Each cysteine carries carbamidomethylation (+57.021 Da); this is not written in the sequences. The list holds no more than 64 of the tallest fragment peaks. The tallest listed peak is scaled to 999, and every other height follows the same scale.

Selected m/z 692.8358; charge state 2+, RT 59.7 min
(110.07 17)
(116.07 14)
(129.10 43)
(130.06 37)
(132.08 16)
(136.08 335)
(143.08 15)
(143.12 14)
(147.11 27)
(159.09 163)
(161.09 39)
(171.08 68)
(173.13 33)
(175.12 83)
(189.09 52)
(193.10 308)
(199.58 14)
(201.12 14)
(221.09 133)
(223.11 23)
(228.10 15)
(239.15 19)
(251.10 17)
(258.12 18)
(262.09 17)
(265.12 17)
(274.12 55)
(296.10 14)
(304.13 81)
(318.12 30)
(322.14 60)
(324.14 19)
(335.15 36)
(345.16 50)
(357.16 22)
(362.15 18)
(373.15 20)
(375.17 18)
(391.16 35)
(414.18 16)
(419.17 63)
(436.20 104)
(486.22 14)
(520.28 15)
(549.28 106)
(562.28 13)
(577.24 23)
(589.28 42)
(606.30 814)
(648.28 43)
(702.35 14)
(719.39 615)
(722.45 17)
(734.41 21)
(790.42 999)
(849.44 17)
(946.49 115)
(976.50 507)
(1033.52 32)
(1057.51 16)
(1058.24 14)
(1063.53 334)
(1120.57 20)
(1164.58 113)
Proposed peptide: GYTSWAIGLTCR, almost certain
Modifications: only the fixed ones; Precursor error: -2.5 ppm; Explained intensity: 86%; Neutral mass: 1383.657 Da
Peak labels:
ion	m/z
Y immonium	136.08
W immonium	159.09
y(1)	175.12
a(2)	193.10
b(2)	221.09
int WA	258.12
int TC	262.09
int YT	265.12
int SW	274.12
b(3)-H2O	304.13
y(2)-NH3	318.12
b(3)	322.14
y(2)	335.15
int SWA	345.16
int TSW-H2O	357.16
int TSW	375.17
b(4)-H2O	391.16
y(3)-NH3	419.17
y(3)	436.20
y(4)	549.28
b(5)-H2O	577.24
y(5)-NH3	589.28
y(5)	606.30
b(6)-H2O	648.28
y(6)-NH3	702.35
y(6)	719.39
y(7)	790.42
y(8)	976.50
y(9)	1063.53
y(10)	1164.58
Likely co-fragmented peptide: TSYSPDLTELMK (2+, m/z 692.84): y(1) 147.11, b(2) 189.09, y(4) 520.28, y(6) 734.41, y(7) 849.44, y(8) 946.49, y(9) 1033.52

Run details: Sample origin: Schistosoma mansoni. Recorded for this sample: material: esophageal fragment of adult worm; time: adult, 45 days after mouse infection. The protease here was trypsin. Analysis was carried out on Q Exactive HF.